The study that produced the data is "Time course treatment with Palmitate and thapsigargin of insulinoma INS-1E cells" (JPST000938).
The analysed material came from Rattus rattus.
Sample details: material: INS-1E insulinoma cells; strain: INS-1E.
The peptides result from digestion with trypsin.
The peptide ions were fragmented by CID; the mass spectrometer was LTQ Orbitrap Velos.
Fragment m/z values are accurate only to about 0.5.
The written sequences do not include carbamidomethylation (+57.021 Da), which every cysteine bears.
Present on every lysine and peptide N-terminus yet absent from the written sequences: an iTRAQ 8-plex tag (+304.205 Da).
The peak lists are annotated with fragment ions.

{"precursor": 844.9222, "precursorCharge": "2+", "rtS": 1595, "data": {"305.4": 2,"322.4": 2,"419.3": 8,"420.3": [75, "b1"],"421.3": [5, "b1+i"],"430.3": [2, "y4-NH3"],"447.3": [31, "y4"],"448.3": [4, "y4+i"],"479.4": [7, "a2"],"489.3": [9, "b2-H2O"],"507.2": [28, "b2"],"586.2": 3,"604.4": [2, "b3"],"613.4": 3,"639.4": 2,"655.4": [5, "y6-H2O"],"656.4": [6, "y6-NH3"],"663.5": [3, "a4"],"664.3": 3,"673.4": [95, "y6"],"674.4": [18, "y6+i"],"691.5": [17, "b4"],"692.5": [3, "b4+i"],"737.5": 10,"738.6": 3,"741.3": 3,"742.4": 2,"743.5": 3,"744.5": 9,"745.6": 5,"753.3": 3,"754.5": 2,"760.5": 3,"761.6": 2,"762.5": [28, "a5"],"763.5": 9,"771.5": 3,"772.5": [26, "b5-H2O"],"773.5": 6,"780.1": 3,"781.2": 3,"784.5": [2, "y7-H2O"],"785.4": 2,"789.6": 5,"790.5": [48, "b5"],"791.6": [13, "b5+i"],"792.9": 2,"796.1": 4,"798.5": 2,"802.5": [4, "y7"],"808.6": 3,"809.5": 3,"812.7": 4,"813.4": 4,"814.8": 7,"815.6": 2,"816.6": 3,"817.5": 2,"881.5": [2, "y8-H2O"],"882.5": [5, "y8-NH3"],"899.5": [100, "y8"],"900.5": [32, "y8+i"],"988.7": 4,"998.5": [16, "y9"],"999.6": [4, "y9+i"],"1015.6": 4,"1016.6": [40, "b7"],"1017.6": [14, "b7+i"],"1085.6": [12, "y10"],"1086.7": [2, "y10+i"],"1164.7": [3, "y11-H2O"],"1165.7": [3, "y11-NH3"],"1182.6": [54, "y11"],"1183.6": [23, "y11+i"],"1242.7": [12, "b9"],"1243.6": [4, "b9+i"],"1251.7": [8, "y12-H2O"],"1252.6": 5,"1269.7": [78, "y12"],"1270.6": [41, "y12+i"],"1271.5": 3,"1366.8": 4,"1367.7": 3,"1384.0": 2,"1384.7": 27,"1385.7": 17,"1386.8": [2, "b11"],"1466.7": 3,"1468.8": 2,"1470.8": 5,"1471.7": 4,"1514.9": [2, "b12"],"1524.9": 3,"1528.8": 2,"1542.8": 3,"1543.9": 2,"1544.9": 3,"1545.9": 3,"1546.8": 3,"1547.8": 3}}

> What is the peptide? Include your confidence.
DSPSVPEPEGSQR (confident)

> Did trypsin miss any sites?
Zero missed sites.

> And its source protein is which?
Condensin complex subunit 1 (Ncapd2, A6ILS7, Rattus norvegicus), residues 588 to 600.

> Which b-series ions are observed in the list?
b1, b2, b3, b4, b5, b7, b9, b11 and b12.

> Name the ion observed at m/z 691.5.
m/z: 691.5 | Ion: b4 | Description: the first 4 residues (DSPS), charge 1+